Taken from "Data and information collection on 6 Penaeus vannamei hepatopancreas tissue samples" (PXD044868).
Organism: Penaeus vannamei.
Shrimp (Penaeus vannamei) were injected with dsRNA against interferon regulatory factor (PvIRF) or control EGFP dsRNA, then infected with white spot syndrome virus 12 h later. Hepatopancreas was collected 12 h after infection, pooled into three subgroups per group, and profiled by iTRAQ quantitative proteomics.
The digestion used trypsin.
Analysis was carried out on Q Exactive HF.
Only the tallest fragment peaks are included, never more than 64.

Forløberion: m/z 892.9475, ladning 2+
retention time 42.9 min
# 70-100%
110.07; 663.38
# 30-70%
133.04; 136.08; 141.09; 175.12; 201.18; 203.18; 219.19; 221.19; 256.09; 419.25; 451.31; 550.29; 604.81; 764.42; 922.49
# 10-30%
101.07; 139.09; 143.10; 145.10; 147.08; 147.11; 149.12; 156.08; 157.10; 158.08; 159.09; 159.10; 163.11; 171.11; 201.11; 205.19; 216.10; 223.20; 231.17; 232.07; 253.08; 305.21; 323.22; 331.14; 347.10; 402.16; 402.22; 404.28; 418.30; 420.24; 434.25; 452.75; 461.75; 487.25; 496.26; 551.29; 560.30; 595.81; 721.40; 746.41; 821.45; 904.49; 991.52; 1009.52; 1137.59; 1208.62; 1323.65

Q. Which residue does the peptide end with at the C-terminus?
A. That is leucine or isoleucine (L/I).

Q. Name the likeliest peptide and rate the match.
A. [iTRAQ8plex]-NMITGTSQADC[Carbamidomethyl]AVL
Estimated confidence: very strong

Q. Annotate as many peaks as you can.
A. 101.07 imm Q; 133.04 imm C(cam); 231.17 y2+; 331.14 internal C[Carbamidomethyl]AV; 347.10 internal ADC[Carbamidomethyl]; 402.16 internal SQAD; 419.25 b1+; 550.29 b2+; 663.38 b3+; 746.41 b4-H2O+; 764.42 b4+; 821.45 b5+; 904.49 b6-H2O+; 922.49 b6+; 991.52 b7-H2O+; 1009.52 b7+; 1137.59 b8+; 1208.62 b9+; 1323.65 b10+